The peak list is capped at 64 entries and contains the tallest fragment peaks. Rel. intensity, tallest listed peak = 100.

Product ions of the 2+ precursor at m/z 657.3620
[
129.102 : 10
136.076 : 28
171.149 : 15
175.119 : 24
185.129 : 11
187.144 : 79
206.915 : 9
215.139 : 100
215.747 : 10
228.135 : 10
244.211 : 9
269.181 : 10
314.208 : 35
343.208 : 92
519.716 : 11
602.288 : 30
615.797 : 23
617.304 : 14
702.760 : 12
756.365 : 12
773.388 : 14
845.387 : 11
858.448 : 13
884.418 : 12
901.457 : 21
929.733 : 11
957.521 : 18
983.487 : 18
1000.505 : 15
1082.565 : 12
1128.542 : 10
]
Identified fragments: y1 at 175.119 | y3 at 343.208 | y6 at 602.288 | y7 at 773.388 | y8 at 901.457 | y9 at 1000.505 | b2 at 215.139 | b3 at 314.208 | y7-NH3 at 756.365 | y8-NH3 at 884.418 | y9-NH3 at 983.487 | y10-NH3 at 1082.565 | a2 at 187.144 | int VQ at 228.135
Best hit: TLVVQK[Carbamyl]GSDPAR (fairly confident)
Modifications: carbamylation on K6; Monoisotopic mass: 1312.7099 Da; Cleavages seen: 7 of 11; Source protein: protein-tyrosine-phosphatase (PTSG_00947, F2TXY6); Protein positions: 383-394; Species: Salpingoeca rosetta; Measured neutral mass: 1312.709 Da

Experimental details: Proteins were proteolysed with trypsin.